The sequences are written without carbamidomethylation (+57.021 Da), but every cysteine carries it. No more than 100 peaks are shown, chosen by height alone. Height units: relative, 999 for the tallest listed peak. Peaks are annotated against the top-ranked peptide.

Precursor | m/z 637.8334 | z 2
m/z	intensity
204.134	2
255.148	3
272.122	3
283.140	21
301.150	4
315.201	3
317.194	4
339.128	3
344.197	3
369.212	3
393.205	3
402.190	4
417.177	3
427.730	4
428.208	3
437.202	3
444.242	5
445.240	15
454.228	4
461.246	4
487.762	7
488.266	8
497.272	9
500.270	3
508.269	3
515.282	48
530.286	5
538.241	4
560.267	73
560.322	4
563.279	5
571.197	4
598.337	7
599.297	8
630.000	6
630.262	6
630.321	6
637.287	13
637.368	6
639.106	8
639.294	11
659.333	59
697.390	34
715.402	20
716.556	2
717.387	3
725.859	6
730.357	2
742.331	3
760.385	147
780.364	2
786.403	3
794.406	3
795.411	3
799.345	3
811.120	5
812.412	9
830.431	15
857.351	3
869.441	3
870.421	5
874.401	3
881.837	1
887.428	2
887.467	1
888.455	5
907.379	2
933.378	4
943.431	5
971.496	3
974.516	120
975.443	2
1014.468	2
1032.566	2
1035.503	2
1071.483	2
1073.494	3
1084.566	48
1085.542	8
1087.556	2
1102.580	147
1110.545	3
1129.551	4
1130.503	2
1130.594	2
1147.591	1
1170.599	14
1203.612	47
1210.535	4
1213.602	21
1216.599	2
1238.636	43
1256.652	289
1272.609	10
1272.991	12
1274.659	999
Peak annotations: y2 +GK at 204.134; y5 +GPS at 445.240; y6 +D at 560.267; y7 +V at 659.333; y8 +T at 760.385; y9 +K(+86.04) at 974.516; y9^2+ at 487.762; y10 +Q at 1102.580; y11 +T at 1203.612; b3 +ATQ at 301.150; b4 +K(+86.04) at 515.282; b6 +TV at 715.402; b7 +D at 830.431; y5-NH3 at 428.208; y6-NH3^2+ at 272.122; y10-H2O at 1084.566; y10-NH3 at 1085.542; b3-H2O at 283.140; b4-H2O at 497.272; b5-NH3 at 599.297; b6-H2O at 697.390; b7-H2O at 812.412; b8-H2O at 869.441; b8-NH3 at 870.421; b11-H2O at 1110.545; parent at 1274.659; int(K(+86.04)TVD) at 530.286; y9^2+ M+1 at 488.266
Sequence: ATQK(+86.04)TVDGPSGK [90%]
Modifications: hydroxyisobutyrylation on K4
Chemical formula: C53H91N15O21
Calculated monoisotopic mass: 1273.6514 Da
Explained intensity: 75%
Cleavages seen: 8 of 11
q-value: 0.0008
Measured neutral mass: 1273.652 Da
Termini: one end was not made by the enzyme
Stretches of unproven order: G8-S10, G11-K12

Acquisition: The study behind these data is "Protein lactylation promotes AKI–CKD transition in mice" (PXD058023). The sample is from Mus musculus. Recorded for this sample: material: kidney. Proteins were proteolysed with trypsin. The data come from timsTOF Pro. These are deconvoluted peaks, so an ion of higher charge, the precursor included, can appear at its 1+ m/z.